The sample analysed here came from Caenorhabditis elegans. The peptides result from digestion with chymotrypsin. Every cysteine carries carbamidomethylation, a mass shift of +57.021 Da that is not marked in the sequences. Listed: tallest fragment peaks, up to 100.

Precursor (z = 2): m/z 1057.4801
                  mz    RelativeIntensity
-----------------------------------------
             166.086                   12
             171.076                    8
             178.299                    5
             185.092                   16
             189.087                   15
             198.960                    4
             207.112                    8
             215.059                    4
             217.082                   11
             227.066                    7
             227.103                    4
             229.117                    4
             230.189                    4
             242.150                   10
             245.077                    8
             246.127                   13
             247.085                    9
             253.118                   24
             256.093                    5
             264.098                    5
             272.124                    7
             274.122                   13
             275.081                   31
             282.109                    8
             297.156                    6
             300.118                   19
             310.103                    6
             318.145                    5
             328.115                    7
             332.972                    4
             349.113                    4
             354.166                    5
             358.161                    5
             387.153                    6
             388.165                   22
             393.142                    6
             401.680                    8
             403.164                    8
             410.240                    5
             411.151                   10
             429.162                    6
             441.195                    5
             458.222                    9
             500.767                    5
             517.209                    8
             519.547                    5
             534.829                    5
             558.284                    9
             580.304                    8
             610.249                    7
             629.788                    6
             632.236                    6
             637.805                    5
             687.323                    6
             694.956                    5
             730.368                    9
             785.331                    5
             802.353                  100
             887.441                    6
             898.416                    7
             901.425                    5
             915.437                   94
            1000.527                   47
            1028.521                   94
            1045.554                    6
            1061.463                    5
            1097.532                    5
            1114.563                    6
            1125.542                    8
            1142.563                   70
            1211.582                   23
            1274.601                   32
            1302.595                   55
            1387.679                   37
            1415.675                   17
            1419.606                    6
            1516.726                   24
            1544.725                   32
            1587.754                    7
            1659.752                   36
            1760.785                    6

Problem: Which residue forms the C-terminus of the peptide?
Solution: That is phenylalanine (F).

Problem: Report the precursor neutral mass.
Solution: It is 2112.946 Da, since (m/z − 1.00728) × 2 gives that value.

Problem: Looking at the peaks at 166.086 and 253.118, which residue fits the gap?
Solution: The difference is 87.032, which corresponds to serine (S), residue mass 87.032.

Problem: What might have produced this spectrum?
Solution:
- IQCREDLINCLEDTTSF	0.99

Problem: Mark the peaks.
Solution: {"y1": 166.086, "int(TS-H2O)": 171.076, "int(TS)": 189.087, "int(DT)": 217.082, "int(ED-H2O)": 227.066, "int(DL)": 229.117, "b2": 242.150, "int(ED)": 245.077, "int(CL-CO)": 246.127, "int(NC-CO)": 247.085, "y2": 253.118, "int(CL)": 274.122, "int(NC)": 275.081, "y3": 354.166, "int(EDL)": 358.161, "int(INC)": 388.165, "int(CLE)": 403.164, "int(NCLE)": 517.209, "b4": 558.284, "b5": 687.323, "b6-NH3": 785.331, "b6": 802.353, "a7": 887.441, "b7-NH3": 898.416, "b7": 915.437, "a8": 1000.527, "b8": 1028.521, "a9": 1114.563, "b9-NH3": 1125.542, "b9": 1142.563, "a10": 1274.601, "b10": 1302.595, "a11": 1387.679, "b11": 1415.675, "a12": 1516.726, "b12": 1544.725, "b13": 1659.752, "b14": 1760.785}

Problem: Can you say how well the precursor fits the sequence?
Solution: Theoretical m/z = 1057.4801, thus error = 0.0 ppm.

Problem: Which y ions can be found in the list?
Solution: y1, y2 and y3.

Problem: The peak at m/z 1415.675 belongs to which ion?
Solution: Peak at m/z 1415.675, assigned b11: the first 11 residues (IQCREDLINCL), charge 1+.